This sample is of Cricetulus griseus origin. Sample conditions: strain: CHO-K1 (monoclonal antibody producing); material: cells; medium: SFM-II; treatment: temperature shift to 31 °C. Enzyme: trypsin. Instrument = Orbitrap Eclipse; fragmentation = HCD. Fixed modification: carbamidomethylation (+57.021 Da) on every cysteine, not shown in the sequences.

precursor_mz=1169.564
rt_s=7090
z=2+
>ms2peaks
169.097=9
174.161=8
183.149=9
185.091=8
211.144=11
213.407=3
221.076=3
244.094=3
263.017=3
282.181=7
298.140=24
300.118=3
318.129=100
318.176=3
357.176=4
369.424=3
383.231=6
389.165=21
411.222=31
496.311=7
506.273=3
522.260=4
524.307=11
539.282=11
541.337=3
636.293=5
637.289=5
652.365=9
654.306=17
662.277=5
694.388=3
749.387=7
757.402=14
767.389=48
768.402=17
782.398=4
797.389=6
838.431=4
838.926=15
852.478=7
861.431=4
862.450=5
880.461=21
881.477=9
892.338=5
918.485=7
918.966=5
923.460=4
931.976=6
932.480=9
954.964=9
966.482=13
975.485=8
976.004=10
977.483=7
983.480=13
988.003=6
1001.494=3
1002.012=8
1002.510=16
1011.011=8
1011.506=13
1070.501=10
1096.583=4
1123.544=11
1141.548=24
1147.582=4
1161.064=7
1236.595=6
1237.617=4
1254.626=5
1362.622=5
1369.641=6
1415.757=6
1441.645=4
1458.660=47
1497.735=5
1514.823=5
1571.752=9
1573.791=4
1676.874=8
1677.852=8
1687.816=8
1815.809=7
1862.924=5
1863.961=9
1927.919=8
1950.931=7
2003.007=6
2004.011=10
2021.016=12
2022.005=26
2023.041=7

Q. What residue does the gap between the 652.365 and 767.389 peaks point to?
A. The two peaks differ by 115.024; this matches aspartate (D), residue mass 115.027.

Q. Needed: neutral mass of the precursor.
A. Neutral mass: 2337.113 Da; formula: (m/z − 1.00728) × 2.

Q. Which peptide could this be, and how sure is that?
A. LPAELQDLPGLTHQYWSAPSD 0.99

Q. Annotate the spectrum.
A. 221.076 -> y2+ | 318.129 -> y3+ | 389.165 -> y4+ | 662.277 -> y6+ | 1458.660 -> y13+ | 1571.752 -> y14+ | 1927.919 -> y17+ | 211.144 -> b2+ | 282.181 -> b3+ | 411.222 -> b4+ | 524.307 -> b5+ | 652.365 -> b6+ | 767.389 -> b7+ | 880.461 -> b8+ | 757.402 -> b14++ | 1676.874 -> b15+ | 838.926 -> b15++ | 1862.924 -> b16+ | 931.976 -> b16++ | 975.485 -> b17++ | 2021.016 -> b18+ | 1011.011 -> b18++ | 300.118 -> y3-H2O+ | 1441.645 -> y13-NH3+ | 749.387 -> b7-H2O+ | 923.460 -> b16-NH3++ | 966.482 -> b17-H2O++ | 2003.007 -> b18-H2O+ | 2004.011 -> b18-NH3+ | 1002.012 -> b18-H2O++ | 1002.510 -> b18-NH3++ | 183.149 -> a2+ | 383.231 -> a4+ | 496.311 -> a5+ | 852.478 -> a8+ | 1161.064 -> parent-NH3++ | 169.097 -> internal-PA | 185.091 -> internal-PS | 244.094 -> internal-QD | 298.140 -> internal-PAE | 357.176 -> internal-LQD | 506.273 -> internal-PGLTH | 539.282 -> internal-PAELQ | 654.306 -> internal-PAELQD | 932.480 -> b16++ 13C | 1011.506 -> b18++ 13C | 2022.005 -> b18+ 13C

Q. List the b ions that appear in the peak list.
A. b2, b3, b4, b5, b6, b7, b8, b14, b15, b16, b17 and b18.

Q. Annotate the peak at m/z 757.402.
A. It is b14++ at m/z 757.402: the first 14 residues (LPAELQDLPGLTHQ), charge 2+.